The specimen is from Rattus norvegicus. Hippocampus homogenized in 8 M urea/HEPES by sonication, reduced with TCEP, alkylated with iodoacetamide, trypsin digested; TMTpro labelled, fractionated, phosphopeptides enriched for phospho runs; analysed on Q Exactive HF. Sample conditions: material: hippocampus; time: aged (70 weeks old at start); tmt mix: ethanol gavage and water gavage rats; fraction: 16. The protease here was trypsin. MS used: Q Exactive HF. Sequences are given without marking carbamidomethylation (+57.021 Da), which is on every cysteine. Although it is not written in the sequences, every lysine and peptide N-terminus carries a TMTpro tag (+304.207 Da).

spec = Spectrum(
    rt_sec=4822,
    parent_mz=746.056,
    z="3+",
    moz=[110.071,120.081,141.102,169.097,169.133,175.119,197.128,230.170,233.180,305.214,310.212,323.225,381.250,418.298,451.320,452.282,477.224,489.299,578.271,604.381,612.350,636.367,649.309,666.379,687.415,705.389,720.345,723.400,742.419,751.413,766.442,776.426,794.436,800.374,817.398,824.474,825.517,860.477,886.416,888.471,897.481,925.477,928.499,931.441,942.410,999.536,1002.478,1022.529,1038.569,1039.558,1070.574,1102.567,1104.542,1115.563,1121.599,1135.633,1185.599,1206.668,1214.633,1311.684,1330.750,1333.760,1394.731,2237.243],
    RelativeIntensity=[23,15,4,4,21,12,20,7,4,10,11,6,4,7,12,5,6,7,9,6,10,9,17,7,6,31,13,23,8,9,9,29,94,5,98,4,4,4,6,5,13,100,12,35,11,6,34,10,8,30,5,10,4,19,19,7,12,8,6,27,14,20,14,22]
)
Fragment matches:
175.119  y1 +R
477.224  y4 +AAC
578.271  y5 +T
649.309  y6 +A
720.345  y7 +A
817.398  y8 +P
931.441  y9 +N
1002.478  y10 +A
1115.563  y11 +L
1214.633  y12 +V
1311.684  y13 +P
489.299  b2 +PS
636.367  b3 +F
723.400  b4 +S
794.436  b5 +A
925.477  b6 +M
1022.529  b7 +P
1121.599  b8 +V
800.374  y8-NH3
705.389  b4-H2O
776.426  b5-H2O
766.442  a5
897.481  a6
141.102  int. PA-CO
169.097  int. PA
169.133  int. PV-CO
197.128  int. PV
310.212  int. PVL
381.250  int. PVLA
120.081  immonium F
305.214  tag ion
Candidates:
1. PSFSAMPVLANPAATAACR, probability 99%
PTMs: only the fixed ones; Backbone bonds with an ion: 15 of 18; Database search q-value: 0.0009; Protein: N-acyl-aromatic-L-amino acid amidohydrolase (carboxylate-forming) (Acy3, Q5M876); Precursor neutral mass: 2235.146 Da; Order not shown by the fragments: P1-S2, A16-C18